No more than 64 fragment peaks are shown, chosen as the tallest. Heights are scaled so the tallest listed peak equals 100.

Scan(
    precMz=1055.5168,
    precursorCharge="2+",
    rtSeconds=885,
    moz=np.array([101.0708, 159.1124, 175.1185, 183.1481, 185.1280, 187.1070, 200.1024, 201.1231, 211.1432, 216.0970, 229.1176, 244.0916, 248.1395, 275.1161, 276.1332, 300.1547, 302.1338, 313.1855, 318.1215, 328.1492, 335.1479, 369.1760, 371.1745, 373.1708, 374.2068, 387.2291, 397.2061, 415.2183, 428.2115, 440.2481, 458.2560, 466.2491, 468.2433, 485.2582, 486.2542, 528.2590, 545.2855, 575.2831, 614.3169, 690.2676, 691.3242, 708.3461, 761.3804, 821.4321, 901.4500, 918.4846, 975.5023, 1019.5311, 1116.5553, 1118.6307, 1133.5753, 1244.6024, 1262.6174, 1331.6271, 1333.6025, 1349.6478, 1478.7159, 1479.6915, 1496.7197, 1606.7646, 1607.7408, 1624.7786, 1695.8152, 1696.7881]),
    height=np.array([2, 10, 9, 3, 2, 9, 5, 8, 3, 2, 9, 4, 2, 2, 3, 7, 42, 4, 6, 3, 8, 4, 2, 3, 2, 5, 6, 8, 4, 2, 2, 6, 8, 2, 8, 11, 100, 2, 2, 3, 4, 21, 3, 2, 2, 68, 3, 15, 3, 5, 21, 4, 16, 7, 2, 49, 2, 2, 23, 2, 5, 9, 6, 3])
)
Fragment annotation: y1 +R = 175.1185, y2 +C(cam) = 335.1479, y4 +PI = 545.2855, y5 +Y = 708.3461, y6 +L = 821.4321, y7 +P = 918.4846, y8 +T = 1019.5311, y9 +N = 1133.5753, y10 +E = 1262.6174, y11 +S = 1349.6478, y12 +F = 1496.7197, y13 +Q = 1624.7786, y14 +A = 1695.8152, b2 +SV = 187.1070, b3 +D = 302.1338, b4 +L = 415.2183, b5 +A = 486.2542, b6 +Q = 614.3169, b7 +F = 761.3804, y2-17 = 318.1215, y4-17 = 528.2590, y5-17 = 691.3242, y7-17 = 901.4500, y9-17 = 1116.5553, y10-18 = 1244.6024, y11-18 = 1331.6271, y12-18 = 1478.7159, y12-17 = 1479.6915, y13-18 = 1606.7646, y13-17 = 1607.7408, b4-18 = 397.2061, b5-18 = 468.2433, a2 = 159.1124, PL-28 internal = 183.1481, LA internal = 185.1280, AQ internal = 200.1024, DL-28 internal = 201.1231, PL internal = 211.1432, NT internal = 216.0970, DL internal = 229.1176, EN internal = 244.0916, QF-28 internal = 248.1395, QF internal = 276.1332, DLA internal = 300.1547, LAQ internal = 313.1855, PIC(cam) internal = 371.1745, PLY internal = 374.2068, DLAQ internal = 428.2115, imm(Q) = 101.0708
Peptide call: SVDLAQFSENTPLYPIC(cam)R [near certain, 99%]
Modified residues: carbamidomethylation on C17; Molecular formula: C93H144N24O30S; Error: -0.5 ppm; Explained intensity: 92%; Bonds covered: 15 of 17; Neutral mass: 2109.019 Da

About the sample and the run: Digestion protease: trypsin. Mass spectrometer used: Orbitrap Fusion Lumos.